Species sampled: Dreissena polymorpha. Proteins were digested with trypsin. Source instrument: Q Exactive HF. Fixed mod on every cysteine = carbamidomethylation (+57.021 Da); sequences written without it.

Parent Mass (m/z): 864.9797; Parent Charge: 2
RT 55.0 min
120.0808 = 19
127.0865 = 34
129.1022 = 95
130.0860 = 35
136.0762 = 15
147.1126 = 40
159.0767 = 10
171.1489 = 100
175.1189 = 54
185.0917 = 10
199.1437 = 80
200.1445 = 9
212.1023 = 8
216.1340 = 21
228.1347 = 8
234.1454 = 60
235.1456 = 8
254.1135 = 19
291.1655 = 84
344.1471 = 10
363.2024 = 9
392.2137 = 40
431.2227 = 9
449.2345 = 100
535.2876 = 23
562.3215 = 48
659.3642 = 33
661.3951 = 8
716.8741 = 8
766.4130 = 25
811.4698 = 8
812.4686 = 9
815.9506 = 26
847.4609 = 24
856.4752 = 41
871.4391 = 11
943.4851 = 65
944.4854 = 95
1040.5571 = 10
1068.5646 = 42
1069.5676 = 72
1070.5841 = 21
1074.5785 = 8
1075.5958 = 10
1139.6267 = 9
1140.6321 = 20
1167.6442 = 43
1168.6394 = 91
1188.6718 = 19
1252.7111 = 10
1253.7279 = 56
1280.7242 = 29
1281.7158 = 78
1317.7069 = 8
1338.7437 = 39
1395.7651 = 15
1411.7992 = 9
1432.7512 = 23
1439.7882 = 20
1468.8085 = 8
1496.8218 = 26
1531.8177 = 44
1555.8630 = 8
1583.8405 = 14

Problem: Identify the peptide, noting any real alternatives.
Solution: VVVDELRQEVIGTGSK 0.99

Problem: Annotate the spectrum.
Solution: y(1)-H2O (129.1022), y(1)-NH3 (130.0860), y(1) (147.1126), a(2) (171.1489), b(2) (199.1437), b(2) 13C (200.1445), y(2)-H2O (216.1340), y(2) (234.1454), y(3) (291.1655), int(VDE) (344.1471), y(4) (392.2137), y(5)-H2O (431.2227), y(5) (449.2345), y(6) (562.3215), y(7) (661.3951), b(7) (811.4698), prec-NH3++ (856.4752), b(9) (1068.5646), y(10) (1074.5785), b(10) (1167.6442), b(11) (1280.7242)

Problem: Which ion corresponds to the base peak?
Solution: The peak at m/z 171.1489 comes from a(2), that is, the first 2 residues (VV), charge 1+, minus CO.

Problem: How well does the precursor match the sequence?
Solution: The calculated m/z comes out at 864.9782, for an error of +1.8 ppm.

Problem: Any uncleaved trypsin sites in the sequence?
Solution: 1 altogether: after R7.